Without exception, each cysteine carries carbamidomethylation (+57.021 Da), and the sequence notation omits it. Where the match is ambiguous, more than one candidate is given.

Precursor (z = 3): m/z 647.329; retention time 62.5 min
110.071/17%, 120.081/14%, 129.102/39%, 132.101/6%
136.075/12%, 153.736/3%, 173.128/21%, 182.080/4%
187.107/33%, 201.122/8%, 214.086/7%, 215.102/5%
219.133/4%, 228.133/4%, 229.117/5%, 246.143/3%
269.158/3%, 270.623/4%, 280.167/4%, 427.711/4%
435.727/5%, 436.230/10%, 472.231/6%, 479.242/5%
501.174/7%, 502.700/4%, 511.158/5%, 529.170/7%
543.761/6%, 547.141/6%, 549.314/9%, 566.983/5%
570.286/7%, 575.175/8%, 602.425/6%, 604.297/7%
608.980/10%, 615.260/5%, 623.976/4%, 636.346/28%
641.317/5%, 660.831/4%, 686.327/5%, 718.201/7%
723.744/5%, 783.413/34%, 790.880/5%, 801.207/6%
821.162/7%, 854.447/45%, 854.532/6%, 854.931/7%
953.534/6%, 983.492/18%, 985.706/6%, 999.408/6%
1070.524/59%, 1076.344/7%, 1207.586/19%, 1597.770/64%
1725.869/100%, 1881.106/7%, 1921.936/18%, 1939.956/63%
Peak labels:
| m/z | ion |
|---|---|
| 110.071 | Imm-H |
| 120.081 | Imm-F |
| 136.075 | Imm-Y |
| 173.128 | int SI-CO |
| 187.107 | a2 |
| 201.122 | int SI |
| 215.102 | b2 |
| 228.133 | int NL |
| 435.727 | b7 2+ |
| 436.230 | y3 |
| 479.242 | b8 2+ |
| 543.761 | b9 2+ |
| 549.314 | y4 |
| 604.297 | y10 2+ |
| 608.980 | y15 3+ |
| 636.346 | y5 |
| 641.317 | precursor-H2O 3+ |
| 783.413 | y6 |
| 790.880 | y13-NH3 2+ |
| 854.447 | y7 |
| 854.931 | y14-NH3 2+ |
| 983.492 | y8 |
| 1070.524 | y9 |
| 1207.586 | y10 |
| 1597.770 | y13 |
| 1725.869 | y14 |
| 1939.956 | precursor |
Rank 1: DVKNLYHSEAFSINFR - secure, 99%
Elemental formula: C88H130N24O26
Matched intensity: 71%
Backbone bonds with an ion: 11 of 15
Protein match: Alpha-1-antiproteinase (SERPINA1, P34955)
Neutral mass: 1938.965 Da
Stretches of unproven order: N4-Y6, N14-R16

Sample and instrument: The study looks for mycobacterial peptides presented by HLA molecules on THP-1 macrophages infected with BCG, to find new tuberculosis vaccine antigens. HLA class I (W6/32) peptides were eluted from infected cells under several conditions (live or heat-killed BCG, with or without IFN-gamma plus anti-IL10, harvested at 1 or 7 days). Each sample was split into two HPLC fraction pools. Sample details: organism: Homo sapiens infected with Mycobacterium bovis BCG; strain: THP-1; material: macrophage-like cells (PMA-differentiated); treatment: infection with BCG-GFP; extract: HLA class I-bound peptides (W6/32 immunoprecipitation); fraction: pooled odd HPLC fractions. Was there a digestion step? No, the peptides were measured without protease treatment. Spectra were acquired on Orbitrap Fusion Lumos.